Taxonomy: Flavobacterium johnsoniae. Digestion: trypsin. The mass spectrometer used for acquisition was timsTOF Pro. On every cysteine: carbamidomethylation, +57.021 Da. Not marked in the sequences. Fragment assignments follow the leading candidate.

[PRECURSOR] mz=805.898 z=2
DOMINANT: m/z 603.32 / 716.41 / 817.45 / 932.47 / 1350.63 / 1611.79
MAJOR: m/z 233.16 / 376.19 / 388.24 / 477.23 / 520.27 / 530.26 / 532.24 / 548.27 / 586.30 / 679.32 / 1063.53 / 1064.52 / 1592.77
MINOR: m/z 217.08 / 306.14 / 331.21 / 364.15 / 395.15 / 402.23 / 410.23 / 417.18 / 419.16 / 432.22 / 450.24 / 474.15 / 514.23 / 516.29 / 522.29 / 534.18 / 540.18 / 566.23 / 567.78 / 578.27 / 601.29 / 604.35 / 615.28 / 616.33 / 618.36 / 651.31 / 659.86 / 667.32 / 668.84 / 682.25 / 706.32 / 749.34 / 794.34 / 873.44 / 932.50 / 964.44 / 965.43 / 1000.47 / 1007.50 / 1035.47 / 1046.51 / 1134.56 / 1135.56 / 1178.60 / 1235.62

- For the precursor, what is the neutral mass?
  The neutral mass is 1609.781 Da, from (m/z − 1.00728) × 2.

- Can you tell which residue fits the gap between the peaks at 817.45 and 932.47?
  The spacing of 115.02 matches aspartate (D), whose residue mass is 115.03.

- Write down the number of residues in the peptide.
  15 residues long.

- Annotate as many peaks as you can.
  331.21 y3 | 388.24 y4 | 516.29 y5 | 603.32 y6 | 716.41 y7 | 817.45 y8 | 932.47 y9 | 1063.53 y10 | 1134.56 y11 | 567.78 y11(2+) | 1235.62 y12 | 1350.63 y13 | 749.34 y14(2+) | 376.19 b3 | 477.23 b4 | 548.27 b5 | 679.32 b6 | 794.34 b7 | 586.30 y6-17 | 1046.51 y10-17 | 530.26 b5-18 | 233.16 a2 | 217.08 int. DT | 364.15 int. FDT | 1135.56 y11 isotope

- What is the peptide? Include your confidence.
  LFDTAMDTISQGGVR
Match confidence: very high, 99%

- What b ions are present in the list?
  b3, b4, b5, b6 and b7.